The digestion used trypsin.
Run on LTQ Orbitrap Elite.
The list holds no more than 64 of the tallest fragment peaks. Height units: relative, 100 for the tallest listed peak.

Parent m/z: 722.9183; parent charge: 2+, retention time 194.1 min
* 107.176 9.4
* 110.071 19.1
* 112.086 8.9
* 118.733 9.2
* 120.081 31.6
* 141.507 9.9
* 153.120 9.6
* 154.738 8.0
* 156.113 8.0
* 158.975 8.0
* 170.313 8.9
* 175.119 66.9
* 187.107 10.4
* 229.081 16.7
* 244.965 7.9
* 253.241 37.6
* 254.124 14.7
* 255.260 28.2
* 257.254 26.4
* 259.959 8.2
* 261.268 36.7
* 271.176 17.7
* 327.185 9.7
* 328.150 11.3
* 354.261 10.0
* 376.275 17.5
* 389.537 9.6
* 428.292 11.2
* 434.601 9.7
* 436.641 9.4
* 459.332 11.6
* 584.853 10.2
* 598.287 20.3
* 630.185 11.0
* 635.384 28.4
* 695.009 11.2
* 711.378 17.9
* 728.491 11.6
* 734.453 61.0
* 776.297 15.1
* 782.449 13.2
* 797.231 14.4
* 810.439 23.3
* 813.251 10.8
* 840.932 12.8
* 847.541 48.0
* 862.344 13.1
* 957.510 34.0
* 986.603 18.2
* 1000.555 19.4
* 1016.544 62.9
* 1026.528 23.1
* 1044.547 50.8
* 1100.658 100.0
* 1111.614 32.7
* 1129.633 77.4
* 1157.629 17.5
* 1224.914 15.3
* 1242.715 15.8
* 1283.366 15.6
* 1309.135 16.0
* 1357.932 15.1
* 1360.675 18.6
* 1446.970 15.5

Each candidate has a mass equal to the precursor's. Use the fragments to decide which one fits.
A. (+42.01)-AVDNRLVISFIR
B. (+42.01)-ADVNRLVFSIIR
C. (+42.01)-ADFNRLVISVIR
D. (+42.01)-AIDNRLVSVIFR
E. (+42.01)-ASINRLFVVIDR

It is B, (+42.01)-ADVNRLVFSIIR. The number of matched b and y ions is 9 for A, 12 for B, 3 for C, 1 for D and 1 for E.

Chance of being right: 99%
Assigned peaks:
y9-NH3 1100.658
a10 1129.633
y1 175.119
a9 1016.544
y6 734.453
b9 1044.547
y7 847.541
b8 957.510
imm. F 120.081
y5 635.384
b7 810.439
b9-H2O 1026.528
b5 598.287
y8-NH3 986.603
b6 711.378
y2-NH3 271.176
b10 1157.629
b2 229.081
a7 782.449
b3 328.150
imm. R-NH3 112.086